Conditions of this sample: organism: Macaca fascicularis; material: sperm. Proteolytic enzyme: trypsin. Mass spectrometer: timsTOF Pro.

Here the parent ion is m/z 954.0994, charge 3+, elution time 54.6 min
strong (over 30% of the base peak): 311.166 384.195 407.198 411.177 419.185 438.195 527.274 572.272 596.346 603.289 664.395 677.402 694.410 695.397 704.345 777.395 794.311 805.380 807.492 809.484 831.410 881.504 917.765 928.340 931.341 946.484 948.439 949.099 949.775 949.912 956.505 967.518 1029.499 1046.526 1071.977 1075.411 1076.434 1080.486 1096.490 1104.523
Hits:
1) (carb)-AHSQNSMEFPVNINTTQITTAYGHR (0.30)
2) other (0.70)
Measured neutral mass: 2859.276 Da
What each peak is: PVN internal (311.166) | y5 (603.289) | y6 (704.345) | y7 (805.380) | b8 (928.340) | precursor-17(3+) (948.439) | y9-17 (1029.499) | y9 (1046.526) | b9 (1075.411)